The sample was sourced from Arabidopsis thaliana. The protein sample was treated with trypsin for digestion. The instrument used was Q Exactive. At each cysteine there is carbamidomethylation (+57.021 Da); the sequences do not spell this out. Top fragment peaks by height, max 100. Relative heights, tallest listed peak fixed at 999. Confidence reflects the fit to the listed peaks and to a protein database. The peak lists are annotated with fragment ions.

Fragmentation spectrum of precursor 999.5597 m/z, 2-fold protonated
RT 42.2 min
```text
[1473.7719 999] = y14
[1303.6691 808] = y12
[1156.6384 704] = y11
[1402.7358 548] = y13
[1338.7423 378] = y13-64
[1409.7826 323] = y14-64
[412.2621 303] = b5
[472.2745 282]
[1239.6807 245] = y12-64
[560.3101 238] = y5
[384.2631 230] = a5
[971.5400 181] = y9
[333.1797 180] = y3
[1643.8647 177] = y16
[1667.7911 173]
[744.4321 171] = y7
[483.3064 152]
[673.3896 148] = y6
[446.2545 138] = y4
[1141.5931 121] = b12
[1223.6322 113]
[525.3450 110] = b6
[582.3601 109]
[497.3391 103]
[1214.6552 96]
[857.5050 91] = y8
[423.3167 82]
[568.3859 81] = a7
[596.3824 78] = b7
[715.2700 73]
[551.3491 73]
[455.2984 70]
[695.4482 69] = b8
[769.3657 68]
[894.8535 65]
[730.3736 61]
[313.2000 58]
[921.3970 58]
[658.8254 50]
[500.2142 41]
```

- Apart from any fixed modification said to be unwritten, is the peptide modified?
  Yes, it carries oxidation on M9.

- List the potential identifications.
  IGLAGLAVM[Oxidation]GQNLALNIADK
Confidence: 99%